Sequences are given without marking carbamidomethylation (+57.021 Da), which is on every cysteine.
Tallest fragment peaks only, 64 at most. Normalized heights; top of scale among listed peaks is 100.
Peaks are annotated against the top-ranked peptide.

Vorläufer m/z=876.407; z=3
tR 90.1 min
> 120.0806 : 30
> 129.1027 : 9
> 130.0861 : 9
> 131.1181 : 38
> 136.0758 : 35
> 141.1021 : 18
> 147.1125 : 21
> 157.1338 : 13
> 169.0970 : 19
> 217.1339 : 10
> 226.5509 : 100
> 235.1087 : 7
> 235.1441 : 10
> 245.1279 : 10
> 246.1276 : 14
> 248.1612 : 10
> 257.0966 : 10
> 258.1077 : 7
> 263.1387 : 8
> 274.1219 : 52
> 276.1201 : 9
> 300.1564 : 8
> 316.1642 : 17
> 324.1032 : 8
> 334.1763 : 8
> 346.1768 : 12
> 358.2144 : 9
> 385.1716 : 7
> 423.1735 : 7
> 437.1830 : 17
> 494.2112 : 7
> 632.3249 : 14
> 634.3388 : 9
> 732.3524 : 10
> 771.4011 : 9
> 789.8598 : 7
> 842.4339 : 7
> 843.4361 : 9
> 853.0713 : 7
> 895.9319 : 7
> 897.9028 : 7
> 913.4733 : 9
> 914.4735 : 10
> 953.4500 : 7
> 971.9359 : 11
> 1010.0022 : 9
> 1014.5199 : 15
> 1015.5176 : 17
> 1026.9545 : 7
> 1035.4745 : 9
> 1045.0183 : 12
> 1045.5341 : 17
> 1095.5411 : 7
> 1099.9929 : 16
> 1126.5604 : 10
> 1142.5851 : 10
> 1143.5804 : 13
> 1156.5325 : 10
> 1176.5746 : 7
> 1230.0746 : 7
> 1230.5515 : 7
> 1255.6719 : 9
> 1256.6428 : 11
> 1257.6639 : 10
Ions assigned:
- imm(F), 120.0806
- y1, 147.1125
- b2, 169.0970
- a2, 141.1021
- b3, 316.1642
- y18^2+, 1099.9929
- y6, 632.3249
- y12^2+, 732.3524
- y2, 248.1612
- y19^2+, 1156.5325
- y1-H2O, 129.1027
- PFL internal, 358.2144
- y1-NH3, 130.0861
- y17^2+, 1035.4745
- y13^2+, 789.8598
- y20^2+, 1230.0746
- y17-NH3^2+, 1026.9545
- y15^2+, 897.9028
- PSEA internal, 385.1716
Call: APFLEQFTDDWSDRWTPSEATK, probability 0.90
Mods: none; Molecular formula: C119H167N29O39; Theoretical neutral mass: 2626.1976 Da; Bonds covered: 10 of 21; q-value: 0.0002; Precursor neutral mass: 2626.199 Da; Residues whose order the peaks leave open: A1-P2, Q6-F7, T8-D9, W11-T16, P17-A20
Likely also present: LCYVALDFEQELQTAAHSSALEK (3+), giving b2 274.1219, y6 634.3388, y7 771.4011, y8 842.4339, y9 913.4733, y10 1014.5199, y11 1142.5851, y12 1255.6719

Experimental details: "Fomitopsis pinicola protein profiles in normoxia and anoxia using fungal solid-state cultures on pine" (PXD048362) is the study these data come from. This one is from Fomitopsis pinicola. Digestion protease: trypsin. The experiment used Orbitrap Exploris 480 as its mass spectrometer.